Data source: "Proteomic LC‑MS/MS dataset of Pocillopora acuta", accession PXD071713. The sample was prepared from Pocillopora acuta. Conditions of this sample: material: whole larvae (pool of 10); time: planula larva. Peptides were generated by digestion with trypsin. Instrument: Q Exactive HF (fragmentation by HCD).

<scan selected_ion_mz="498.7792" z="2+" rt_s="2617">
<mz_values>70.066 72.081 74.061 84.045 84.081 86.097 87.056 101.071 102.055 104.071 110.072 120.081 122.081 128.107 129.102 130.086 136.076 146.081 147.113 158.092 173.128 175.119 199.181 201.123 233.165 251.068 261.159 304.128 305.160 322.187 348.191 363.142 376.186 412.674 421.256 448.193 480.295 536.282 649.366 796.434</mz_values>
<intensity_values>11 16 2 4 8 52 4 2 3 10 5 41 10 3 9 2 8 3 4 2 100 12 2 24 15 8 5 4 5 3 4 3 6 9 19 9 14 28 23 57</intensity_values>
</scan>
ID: SIFLDVFR
Probability correct: 99%
Molecular formula: C48H73N11O12 | Monoisotopic mass: 995.5440 Da | Error: -0.2 ppm
Peaks accounted for:
- imm(V), 72.081
- imm(L/I), 86.097
- imm(F), 120.081
- y1-NH3, 158.092
- a2, 173.128
- y1, 175.119
- b2, 201.123
- int(IF-CO), 233.165
- int(IF), 261.159
- y2-NH3, 305.160
- y2, 322.187
- b3, 348.191
- int(FLD), 376.186
- y3, 421.256
- y4, 536.282
- y5, 649.366
- y6, 796.434